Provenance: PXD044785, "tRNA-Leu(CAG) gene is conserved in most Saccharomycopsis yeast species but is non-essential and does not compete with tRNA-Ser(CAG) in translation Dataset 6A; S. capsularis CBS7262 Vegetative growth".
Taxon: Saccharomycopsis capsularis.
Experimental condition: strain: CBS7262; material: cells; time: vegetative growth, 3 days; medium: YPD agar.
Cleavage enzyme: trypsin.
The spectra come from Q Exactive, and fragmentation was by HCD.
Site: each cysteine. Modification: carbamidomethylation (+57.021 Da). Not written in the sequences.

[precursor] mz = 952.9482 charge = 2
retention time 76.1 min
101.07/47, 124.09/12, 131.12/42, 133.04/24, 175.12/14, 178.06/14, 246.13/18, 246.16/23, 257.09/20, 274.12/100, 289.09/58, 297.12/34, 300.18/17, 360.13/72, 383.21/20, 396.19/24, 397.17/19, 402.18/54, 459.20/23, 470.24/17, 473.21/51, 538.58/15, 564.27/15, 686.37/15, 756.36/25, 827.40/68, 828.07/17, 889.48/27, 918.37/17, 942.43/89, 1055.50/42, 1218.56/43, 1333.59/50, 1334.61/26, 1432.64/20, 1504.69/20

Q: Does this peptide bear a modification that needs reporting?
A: No, none to report.

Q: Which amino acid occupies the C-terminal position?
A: Arginine (R).

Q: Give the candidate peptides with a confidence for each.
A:
1) ICQAVDYIDATANSHAR (prob. 99%)

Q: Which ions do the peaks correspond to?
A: 101.07 is imm(Q) | 133.04 is imm(C(cam)) | 175.12 is y1 | 246.13 is a2 | 246.16 is y2 | 274.12 is b2 | 289.09 is internal CQ | 360.13 is internal CQA | 383.21 is y3 | 402.18 is b3 | 459.20 is internal CQAV | 470.24 is y4 | 473.21 is b4 | 756.36 is y7 | 827.40 is y8 | 942.43 is y9 | 1055.50 is y10 | 1333.59 is y12

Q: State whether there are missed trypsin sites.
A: Zero.

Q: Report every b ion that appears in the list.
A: b2, b3 and b4.

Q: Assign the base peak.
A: m/z 274.12, ion b2, the first 2 residues (IC), charge 1+.

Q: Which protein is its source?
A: ATP-dependent 6-phosphofructokinase (DASC09_037790, A0AAV5QP62, Saccharomycopsis crataegensis), residues 360 to 376.